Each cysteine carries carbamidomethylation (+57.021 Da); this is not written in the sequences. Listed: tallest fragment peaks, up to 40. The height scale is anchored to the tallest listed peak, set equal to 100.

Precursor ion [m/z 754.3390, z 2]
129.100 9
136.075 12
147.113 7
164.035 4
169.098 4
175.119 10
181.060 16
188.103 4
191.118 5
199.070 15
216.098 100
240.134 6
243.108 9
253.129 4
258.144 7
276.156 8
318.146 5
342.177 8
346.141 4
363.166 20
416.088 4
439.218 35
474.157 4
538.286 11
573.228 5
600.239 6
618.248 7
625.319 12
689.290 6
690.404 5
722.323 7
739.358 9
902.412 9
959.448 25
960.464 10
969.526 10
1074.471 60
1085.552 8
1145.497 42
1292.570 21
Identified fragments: 147.113 = y1, 276.156 = y2, 439.218 = y3, 538.286 = y4, 625.319 = y5, 739.358 = y6, 959.448 = y8, 1074.471 = y9, 1145.497 = y10, 1292.570 = y11, 216.098 = b2, 363.166 = b3, 258.144 = y2-H2O, 199.070 = b2-NH3, 346.141 = b3-NH3, 188.103 = a2, 136.075 = immonium Y
Top hit: SQFAN[+0.9840]GYNSVYEK
Match probability: 99%
Calculated mass: 1506.6627 Da
Precursor error: +0.5 ppm
Matched intensity: 71%
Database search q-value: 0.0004

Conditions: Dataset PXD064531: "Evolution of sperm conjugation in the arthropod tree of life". Experimental condition: organism: Cuerna striata; material: spermatostyles (pooled from several males); extract: SDS-PAGE gel slice, in-gel tryptic digest; fraction: gel slice 3. The proteins had been digested by trypsin. Note that the instrument was Orbitrap Fusion Lumos.